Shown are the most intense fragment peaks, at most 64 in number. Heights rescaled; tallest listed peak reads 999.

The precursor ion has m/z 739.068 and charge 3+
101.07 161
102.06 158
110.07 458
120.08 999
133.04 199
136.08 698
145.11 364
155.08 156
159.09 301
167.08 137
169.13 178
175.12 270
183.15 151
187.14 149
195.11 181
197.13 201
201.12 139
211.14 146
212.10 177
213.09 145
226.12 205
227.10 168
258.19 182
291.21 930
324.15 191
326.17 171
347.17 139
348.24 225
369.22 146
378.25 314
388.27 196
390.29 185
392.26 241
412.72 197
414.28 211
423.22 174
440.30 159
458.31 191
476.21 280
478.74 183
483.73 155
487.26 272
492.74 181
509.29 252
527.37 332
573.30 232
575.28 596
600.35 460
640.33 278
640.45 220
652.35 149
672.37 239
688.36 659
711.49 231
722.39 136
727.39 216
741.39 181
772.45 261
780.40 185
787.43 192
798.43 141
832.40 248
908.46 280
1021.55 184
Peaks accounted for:
175.12	y1
652.35	y6
780.40	y7
908.46	y8
1021.55	y9
722.39	y13^2
258.19	b1
458.31	b3
772.45	b5
440.30	b3-H2O
101.07	Q immonium
102.06	E immonium
136.08	Y immonium
159.09	W immonium
145.11	whole tag
Suggested sequence: [iTRAQ4plex]-IISWQPPEVIQQYLSGGR 90%
Mods: an iTRAQ 4-plex tag on the N-terminus; Elemental formula: C99[13C]3H159N26[15N]O28; Intensity explained: 23%; Bond coverage: 8 of 17; Protein match: SEC14-like protein 2 (Sec14l2, Q99J08); Position in protein: 71-88; Taxon: Mus musculus; Precursor neutral mass: 2214.182 Da; Stretches of unproven order: I2-S3, W4-Q5, P6-V9, Y13-G17

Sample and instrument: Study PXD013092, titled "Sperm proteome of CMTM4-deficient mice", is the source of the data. The sample was taken from Mus musculus. Recorded for this sample: material: sperm; itraq mix: Cmtm4 knockout and wild type. The peptides come from proteins digested with trypsin. Analysis was carried out on Q Exactive.